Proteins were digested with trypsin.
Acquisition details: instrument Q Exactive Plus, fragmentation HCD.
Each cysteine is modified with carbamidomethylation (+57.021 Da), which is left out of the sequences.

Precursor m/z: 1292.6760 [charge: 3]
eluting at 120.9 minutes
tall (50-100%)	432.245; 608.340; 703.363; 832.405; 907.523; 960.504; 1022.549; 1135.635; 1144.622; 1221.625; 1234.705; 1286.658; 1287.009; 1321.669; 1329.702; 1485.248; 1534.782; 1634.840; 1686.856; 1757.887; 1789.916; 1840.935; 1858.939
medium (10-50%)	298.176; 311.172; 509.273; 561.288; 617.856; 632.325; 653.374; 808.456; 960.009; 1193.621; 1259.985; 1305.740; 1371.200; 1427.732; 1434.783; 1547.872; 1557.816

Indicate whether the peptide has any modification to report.
No, none.

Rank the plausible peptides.
VPTPNVSLVDLVAELNQEVTAEEVNAALKEAAEGDLK
Chance of being right: 90%
Also possible: PVTPNVSLVDLVAELNQEVTAEEVNAALKEAAEGDLK (prob. 10%)

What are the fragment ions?
432.25 is y4, 561.29 is y5, 632.33 is y6, 703.36 is y7, 832.41 is y8, 960.50 is y9, 1144.62 is y11, 1329.70 is y13, 1557.82 is y15, 1686.86 is y16, 1757.89 is y17, 1858.94 is y18, 1221.63 is y23(2+), 1321.67 is y25(2+), 1371.20 is y26(2+), 1427.73 is y27(2+), 1485.25 is y28(2+), 1534.78 is y29(2+), 1634.84 is y31(2+), 1789.92 is y34(2+), 1193.62 is y34(3+), 298.18 is b3, 509.27 is b5, 608.34 is b6, 808.46 is b8, 907.52 is b9, 1022.55 is b10, 1135.64 is b11, 1234.71 is b12, 1305.74 is b13, 1434.78 is b14, 1547.87 is b15, 1840.94 is y18-H2O, 1287.01 is parent-NH3(3+), 311.17 is internal-PNV